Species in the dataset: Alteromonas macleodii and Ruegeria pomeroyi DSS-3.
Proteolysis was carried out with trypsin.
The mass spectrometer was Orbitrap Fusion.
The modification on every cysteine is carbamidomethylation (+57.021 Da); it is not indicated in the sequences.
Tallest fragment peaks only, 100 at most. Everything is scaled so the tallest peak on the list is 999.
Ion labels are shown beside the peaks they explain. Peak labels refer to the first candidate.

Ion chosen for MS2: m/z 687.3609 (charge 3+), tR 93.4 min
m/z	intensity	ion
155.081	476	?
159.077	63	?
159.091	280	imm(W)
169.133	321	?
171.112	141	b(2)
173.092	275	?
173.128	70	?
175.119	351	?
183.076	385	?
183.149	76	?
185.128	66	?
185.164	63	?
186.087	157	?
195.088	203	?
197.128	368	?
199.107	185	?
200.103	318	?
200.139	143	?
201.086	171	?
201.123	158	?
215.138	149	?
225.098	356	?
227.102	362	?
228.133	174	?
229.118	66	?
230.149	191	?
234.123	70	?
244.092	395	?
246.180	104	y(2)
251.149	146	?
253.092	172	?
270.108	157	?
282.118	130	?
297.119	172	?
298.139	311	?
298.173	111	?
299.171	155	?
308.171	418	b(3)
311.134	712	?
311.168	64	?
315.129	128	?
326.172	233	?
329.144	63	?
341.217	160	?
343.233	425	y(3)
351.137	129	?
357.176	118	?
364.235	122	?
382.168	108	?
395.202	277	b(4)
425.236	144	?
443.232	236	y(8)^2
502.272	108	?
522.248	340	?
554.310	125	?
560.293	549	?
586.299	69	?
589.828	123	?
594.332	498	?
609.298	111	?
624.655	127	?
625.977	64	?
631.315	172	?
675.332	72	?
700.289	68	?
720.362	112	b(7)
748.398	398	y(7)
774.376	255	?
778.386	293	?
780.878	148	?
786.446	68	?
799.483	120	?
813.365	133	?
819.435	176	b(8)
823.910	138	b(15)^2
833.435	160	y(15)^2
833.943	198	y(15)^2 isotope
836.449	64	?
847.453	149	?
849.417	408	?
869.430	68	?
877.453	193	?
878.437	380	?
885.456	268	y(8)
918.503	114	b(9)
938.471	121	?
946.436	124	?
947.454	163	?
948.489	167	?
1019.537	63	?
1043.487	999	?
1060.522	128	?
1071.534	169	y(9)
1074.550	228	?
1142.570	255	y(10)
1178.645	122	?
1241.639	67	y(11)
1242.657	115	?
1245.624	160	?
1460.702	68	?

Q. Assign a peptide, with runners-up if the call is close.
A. IGHSPLDVVAWHGNYAPVK
Chance of being right: 0.99
Not ruled out: none
Likely also present: EAQANLLIHPVVGMTKPGDVDHFTR/4 at m/z 687.11, with y(1) 175.119, b(2) 201.086, b(3) 329.144, y(4) 560.293, y(8) 946.436, y(9) 1043.487